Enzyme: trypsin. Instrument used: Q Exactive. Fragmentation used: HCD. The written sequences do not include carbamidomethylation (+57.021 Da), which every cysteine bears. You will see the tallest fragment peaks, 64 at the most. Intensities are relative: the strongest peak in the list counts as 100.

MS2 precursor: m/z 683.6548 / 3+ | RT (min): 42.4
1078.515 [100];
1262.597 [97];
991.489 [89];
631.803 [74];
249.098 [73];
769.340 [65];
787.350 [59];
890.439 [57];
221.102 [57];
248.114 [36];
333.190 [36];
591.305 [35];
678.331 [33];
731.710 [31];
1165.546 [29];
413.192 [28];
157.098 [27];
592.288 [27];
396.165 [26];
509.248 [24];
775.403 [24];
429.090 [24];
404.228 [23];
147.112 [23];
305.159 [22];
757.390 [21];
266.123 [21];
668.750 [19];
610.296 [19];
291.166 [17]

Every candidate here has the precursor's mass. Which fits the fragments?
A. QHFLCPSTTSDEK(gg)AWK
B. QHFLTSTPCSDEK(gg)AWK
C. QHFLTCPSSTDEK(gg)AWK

QHFLTCPSSTDEK(gg)AWK, labeled C. b and y ions with a match: 8 for A, 7 for B and 13 for C.

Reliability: 0.99
Fragment ions:
- y1, 147.112
- y2, 333.190
- y3, 404.228
- y5, 775.403
- y6, 890.439
- y7, 991.489
- y8, 1078.515
- y9, 1165.546
- y10, 1262.597
- y10++, 631.803
- b2, 266.123
- b3, 413.192
- b6, 787.350
- y5-H2O, 757.390
- b2-H2O, 248.114
- b2-NH3, 249.098
- b3-NH3, 396.165
- b4-NH3, 509.248
- b5-NH3, 610.296
- b5-H2O++, 305.159
- b6-H2O, 769.340